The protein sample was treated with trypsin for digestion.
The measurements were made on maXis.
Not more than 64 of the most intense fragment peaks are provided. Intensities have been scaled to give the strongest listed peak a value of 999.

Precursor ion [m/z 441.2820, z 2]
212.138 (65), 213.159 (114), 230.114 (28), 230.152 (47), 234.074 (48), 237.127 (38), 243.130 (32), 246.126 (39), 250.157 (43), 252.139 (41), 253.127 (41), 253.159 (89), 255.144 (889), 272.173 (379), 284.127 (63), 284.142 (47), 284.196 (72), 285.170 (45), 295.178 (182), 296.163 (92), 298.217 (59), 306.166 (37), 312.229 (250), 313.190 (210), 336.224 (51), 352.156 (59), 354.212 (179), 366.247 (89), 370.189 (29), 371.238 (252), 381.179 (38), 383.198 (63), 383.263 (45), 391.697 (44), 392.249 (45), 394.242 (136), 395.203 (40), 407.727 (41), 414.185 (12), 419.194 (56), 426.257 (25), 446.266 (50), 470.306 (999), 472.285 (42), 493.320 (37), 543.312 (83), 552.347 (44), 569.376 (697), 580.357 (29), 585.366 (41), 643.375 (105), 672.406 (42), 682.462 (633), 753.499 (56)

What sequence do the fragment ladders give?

A neutral mass of 880.549 Da follows from the precursor at m/z 441.2820 with charge 2+.

y series (read from the C-terminus; start 19.018, water plus a proton):
y2 272.173: +253.155 = possibly P + R
y3 371.238: +99.065 = V
y4 470.306: +99.068 = V
y5 569.376: +99.070 = V
y6 682.462: +113.086 = L/I
y7 753.499: +71.037 = A
Between the last y ion and the whole peptide (MH+): 128.06 = Q

From these steps alone: QALVVV(253.155 Da). Mass does not tell L from I, so L stands for either.

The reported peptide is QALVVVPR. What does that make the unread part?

- PR: calculated 253.154, observed 253.155
Whole peptide: calculated 880.549 Da, measured 880.549.

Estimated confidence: almost certain
Ions assigned: 272.173 is y2, 371.238 is y3, 470.306 is y4, 569.376 is y5, 682.462 is y6, 753.499 is y7, 313.190 is b3, 255.144 is y2-17, 354.212 is y3-17, 552.347 is y5-17, 295.178 is b3-18, 296.163 is b3-17, 394.242 is b4-18, 493.320 is b5-18, 213.159 is LV internal, 284.196 is ALV internal, 312.229 is LVV internal, 383.263 is ALVV internal